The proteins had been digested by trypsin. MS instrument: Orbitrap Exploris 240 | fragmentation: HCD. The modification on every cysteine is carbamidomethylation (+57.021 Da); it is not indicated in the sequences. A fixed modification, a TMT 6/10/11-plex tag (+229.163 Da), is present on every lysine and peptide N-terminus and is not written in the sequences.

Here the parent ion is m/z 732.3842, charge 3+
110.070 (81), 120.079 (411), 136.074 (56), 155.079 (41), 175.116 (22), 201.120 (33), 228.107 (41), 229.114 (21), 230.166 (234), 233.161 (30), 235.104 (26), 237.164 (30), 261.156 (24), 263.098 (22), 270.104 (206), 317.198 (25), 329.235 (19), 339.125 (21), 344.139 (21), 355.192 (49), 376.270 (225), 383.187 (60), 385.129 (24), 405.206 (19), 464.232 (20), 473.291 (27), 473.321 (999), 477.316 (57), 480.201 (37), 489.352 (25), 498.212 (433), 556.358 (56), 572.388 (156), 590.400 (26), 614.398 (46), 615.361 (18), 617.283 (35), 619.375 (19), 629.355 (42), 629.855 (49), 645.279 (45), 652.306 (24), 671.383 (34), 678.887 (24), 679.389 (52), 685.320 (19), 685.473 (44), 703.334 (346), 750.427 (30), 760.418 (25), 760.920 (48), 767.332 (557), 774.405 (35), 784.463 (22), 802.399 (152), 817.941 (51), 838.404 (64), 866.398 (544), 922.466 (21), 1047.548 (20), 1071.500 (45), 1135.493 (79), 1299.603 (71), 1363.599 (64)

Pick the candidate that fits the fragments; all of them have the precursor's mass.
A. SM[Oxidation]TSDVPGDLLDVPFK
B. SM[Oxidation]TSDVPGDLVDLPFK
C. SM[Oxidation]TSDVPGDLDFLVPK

SM[Oxidation]TSDVPGDLDFLVPK, labeled C. Matched b and y ions by option: 7 for A, 7 for B and 12 for C.

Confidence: 0.99
What each peak is: 376.270 y1, 473.321 y2, 237.164 y2²⁺, 572.388 y3, 685.473 y4, 317.198 b1, 464.232 b2, 652.306 b4, 767.332 b5, 866.398 b6, 1135.493 b9, 1363.599 b11, 703.334 b5-CH4SO, 802.399 b6-CH4SO, 1071.500 b9-CH4SO, 1299.603 b11-CH4SO, 838.404 a6, 155.079 internal PG, 201.120 internal DL-CO, 229.114 internal DL, 233.161 internal FL-CO, 235.104 internal DF-CO, 261.156 internal FL, 263.098 internal DF, 270.104 internal PGD, 344.139 internal DLD, 383.187 internal PGDL, 498.212 internal PGDLD, 645.279 internal PGDLDF, 120.079 immonium F, 230.166 whole tag